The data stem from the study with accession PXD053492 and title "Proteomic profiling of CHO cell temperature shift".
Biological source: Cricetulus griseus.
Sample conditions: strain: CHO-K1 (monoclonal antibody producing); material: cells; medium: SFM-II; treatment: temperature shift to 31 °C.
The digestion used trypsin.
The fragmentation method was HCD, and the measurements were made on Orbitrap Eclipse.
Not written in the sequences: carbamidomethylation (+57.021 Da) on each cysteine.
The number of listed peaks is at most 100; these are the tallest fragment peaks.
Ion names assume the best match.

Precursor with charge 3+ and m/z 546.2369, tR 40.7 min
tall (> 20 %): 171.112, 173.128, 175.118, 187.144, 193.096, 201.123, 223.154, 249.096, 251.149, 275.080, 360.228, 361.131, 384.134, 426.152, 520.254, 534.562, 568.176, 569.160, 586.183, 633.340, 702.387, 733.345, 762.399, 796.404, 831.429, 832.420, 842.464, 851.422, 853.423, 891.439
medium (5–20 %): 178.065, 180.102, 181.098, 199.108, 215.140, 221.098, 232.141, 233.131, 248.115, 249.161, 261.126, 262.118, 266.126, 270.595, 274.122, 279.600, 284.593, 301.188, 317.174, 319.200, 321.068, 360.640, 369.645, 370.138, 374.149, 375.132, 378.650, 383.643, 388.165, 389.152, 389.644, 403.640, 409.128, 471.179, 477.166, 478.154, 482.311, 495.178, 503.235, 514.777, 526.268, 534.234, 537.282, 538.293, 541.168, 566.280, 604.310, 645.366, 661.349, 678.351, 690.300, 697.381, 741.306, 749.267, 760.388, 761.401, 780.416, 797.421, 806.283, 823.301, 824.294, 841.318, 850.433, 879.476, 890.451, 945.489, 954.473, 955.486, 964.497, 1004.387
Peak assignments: y7 = 853.42, y4 = 520.25, y5 = 633.34, b4 = 586.18, b4-NH3 = 569.16, y6 = 796.40, b4-H2O = 568.18, b3 = 426.15, b2-NH3 = 249.10, b6-NH3^2 = 384.13, y3 = 360.23, b3-NH3 = 409.13, y8 = 954.47, internal-CNV = 374.15, internal-ICN = 388.17, y4-NH3 = 503.24, b7 = 841.32, b6-H2O^2 = 383.64, b2-H2O = 248.12, b2 = 266.13, y5^2 = 317.17, b8 = 1004.39, b4-H2O^2 = 284.59, b7-NH3 = 824.29, b7-H2O = 823.30, y9^2 = 526.27
Call: QHCCPTGYICNVK
Confidence: confident, 99%
Modifications: only the fixed ones | Formula: C67H105N21O21S3 | Precursor mass error: -4.1 ppm | Matched intensity: 37% | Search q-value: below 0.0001 | Residues whose order the peaks leave open: Q1-H2, N11-K13